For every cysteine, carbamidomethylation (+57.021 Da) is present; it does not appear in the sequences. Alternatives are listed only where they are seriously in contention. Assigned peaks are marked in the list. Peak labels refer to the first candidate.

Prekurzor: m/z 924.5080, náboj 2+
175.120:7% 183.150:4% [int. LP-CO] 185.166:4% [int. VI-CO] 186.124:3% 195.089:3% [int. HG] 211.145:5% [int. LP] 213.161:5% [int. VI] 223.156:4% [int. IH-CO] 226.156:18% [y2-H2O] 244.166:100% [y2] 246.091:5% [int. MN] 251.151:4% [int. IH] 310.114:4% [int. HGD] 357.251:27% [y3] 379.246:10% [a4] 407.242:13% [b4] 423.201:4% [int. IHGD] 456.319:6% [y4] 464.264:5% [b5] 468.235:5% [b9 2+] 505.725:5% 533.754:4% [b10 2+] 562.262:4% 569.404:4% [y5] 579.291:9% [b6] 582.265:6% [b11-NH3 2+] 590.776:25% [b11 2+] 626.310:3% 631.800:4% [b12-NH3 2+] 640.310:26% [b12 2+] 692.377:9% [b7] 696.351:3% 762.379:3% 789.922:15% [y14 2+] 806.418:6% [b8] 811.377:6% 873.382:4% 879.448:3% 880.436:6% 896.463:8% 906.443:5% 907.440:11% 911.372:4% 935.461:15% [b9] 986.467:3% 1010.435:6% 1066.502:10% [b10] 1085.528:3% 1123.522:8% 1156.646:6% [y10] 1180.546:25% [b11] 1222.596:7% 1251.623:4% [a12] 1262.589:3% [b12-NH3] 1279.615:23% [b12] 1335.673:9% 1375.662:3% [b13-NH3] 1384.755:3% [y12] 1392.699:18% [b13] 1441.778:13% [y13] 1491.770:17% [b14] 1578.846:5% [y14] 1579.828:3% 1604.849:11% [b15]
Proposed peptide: GVIHGDINEMNVLVLPK - very strong
Elemental formula: C82H138N22O24S
Calculated monoisotopic mass: 1846.9975 Da
Intensity explained: 81%
Bonds covered: 13 of 16
Observed mass: 1847.001 Da

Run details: The sample is from Bombyx mori. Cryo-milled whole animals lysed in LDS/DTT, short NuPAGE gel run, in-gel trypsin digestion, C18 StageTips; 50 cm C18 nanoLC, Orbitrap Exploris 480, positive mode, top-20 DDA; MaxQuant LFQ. Experimental condition: material: whole animal; time: pupa, day 3 post-pupation; stage: pupa. The protein sample was treated with trypsin for digestion. Fragmentation: HCD; instrument: Orbitrap Exploris 480.